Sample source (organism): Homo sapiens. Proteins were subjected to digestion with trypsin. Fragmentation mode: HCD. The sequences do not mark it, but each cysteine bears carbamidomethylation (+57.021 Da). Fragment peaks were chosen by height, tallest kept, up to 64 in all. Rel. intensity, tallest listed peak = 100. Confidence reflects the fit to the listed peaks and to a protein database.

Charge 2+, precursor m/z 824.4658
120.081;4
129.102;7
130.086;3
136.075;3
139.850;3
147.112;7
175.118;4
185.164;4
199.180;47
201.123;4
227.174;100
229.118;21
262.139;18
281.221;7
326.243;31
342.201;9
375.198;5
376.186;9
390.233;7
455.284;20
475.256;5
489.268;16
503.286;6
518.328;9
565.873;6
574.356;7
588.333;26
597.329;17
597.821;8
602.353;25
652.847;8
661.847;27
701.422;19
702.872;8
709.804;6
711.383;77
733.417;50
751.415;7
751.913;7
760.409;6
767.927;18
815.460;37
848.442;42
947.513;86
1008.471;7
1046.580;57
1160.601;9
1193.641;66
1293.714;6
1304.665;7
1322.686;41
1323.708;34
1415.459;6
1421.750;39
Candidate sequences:
1) ILVEFVVDSQKKDK, probability 99%
Mods: none; Theoretical neutral mass: 1646.9243 Da; Mass error: -4.4 ppm; Source protein: Outer kinetochore KNL1 complex subunit ZWINT (ZWINT, O95229); Species: Homo sapiens
Peak assignments: {"immonium F": 120.08, "y(1)-H2O": 129.10, "y(1)-NH3": 130.09, "y(1)": 147.11, "a(2)": 199.18, "int VE-CO": 201.12, "b(2)": 227.17, "int VE": 229.12, "y(2)": 262.14, "b(3)": 326.24, "int LVE": 342.20, "int VEF": 376.19, "y(3)": 390.23, "b(4)": 455.28, "int VEFV": 475.26, "int LVEF": 489.27, "y(4)": 518.33, "a(5)": 574.36, "y(10)²⁺": 597.33, "b(5)": 602.35, "y(11)-H2O²⁺": 652.85, "y(11)²⁺": 661.85, "b(6)": 701.42, "y(12)-NH3²⁺": 702.87, "y(12)²⁺": 711.38, "y(6)": 733.42, "b(13)²⁺": 751.42, "b(13)²⁺ isotope": 751.91, "y(13)²⁺": 767.93, "precursor-H2O²⁺": 815.46, "y(7)": 848.44, "y(8)": 947.51, "y(9)": 1046.58, "y(10)": 1193.64, "y(11)": 1322.69, "y(12)": 1421.75}